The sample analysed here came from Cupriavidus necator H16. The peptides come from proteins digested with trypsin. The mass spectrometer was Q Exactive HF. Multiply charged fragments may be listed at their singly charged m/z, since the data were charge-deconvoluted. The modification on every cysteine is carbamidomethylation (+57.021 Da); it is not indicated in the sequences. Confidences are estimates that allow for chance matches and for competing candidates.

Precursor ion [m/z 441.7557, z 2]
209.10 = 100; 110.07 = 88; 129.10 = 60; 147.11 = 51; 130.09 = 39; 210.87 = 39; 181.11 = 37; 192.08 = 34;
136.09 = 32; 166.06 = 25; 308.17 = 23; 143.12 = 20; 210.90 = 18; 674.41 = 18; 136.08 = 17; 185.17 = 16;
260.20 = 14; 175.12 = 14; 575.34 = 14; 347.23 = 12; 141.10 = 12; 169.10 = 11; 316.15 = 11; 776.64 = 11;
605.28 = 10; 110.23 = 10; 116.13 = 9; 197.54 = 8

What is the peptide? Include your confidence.
AHVIDSLK [almost certain, 99%]

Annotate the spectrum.
110.07: imm. H, 129.10: y1-H2O, 130.09: y1-NH3, 147.11: y1, 181.11: a2, 209.10: b2, 260.20: y2, 308.17: b3, 316.15: int. IDS, 347.23: y3, 575.34: y5, 674.41: y6